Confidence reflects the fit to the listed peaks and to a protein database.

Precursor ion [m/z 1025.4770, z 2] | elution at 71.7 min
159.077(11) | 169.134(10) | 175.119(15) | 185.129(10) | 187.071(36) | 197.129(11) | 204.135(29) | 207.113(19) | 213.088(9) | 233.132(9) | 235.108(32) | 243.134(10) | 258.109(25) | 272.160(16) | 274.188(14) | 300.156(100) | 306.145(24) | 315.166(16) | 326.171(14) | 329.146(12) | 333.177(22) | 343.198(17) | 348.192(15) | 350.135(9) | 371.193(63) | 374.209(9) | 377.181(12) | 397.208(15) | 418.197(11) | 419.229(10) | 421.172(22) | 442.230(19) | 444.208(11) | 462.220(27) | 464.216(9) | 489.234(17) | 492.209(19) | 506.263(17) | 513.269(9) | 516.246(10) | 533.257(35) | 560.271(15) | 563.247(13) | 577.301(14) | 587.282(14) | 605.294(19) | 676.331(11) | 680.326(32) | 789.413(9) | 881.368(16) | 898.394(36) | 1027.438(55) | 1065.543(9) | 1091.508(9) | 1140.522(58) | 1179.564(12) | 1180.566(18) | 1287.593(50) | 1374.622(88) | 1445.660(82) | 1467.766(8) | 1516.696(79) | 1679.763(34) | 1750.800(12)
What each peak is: 300.156 [b3] | 1374.622 [y11] | 1445.660 [y12] | 1516.696 [y13] | 371.193 [b4] | 1140.522 [y9] | 1027.438 [y8] | 1287.593 [y10] | 187.071 [b2] | 898.394 [y7] | 533.257 [y5] | 1679.763 [y14] | 235.108 [internal AY] | 680.326 [y6] | 204.135 [y2] | 462.220 [y4] | 306.145 [internal AYA] | 333.177 [y3] | 605.294 [b6] | 207.113 [internal AY-CO] | 343.198 [a4] | 315.166 [y3-H2O] | 881.368 [y7-NH3] | 272.160 [a3] | 348.192 [internal IAY] | 577.301 [a6] | 587.282 [b6-H2O] | 1750.800 [y15] | 377.181 [internal AYAA] | 159.077 [a2] | 676.331 [b7] | 444.208 [y4-H2O] | 243.134 [internal EI] | 516.246 [b5-H2O] | 419.229 [internal IAYA] | 185.129 [internal IA]
Best match: GEIAYAASFIEW[+31.9898]FAEEGK
How sure: fairly high
Mods: dioxidation on W12; Calculated monoisotopic mass: 2048.9367 Da; Mass error: +1.3 ppm; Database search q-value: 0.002; Residues whose order the peaks leave open: G1-E2, G17-K18

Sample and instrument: The sample was taken from Cupriavidus necator H16. Experimental condition: strain: H16 (DSM 428); genome: GCA_000009285.2; material: whole cells; setting: chemostat steady state; medium: minimal medium, ammonium limitation (fructose carbon source); dilution rate: 0.25 per hour. The protein sample was treated with trypsin for digestion. Setup: Q Exactive HF, HCD.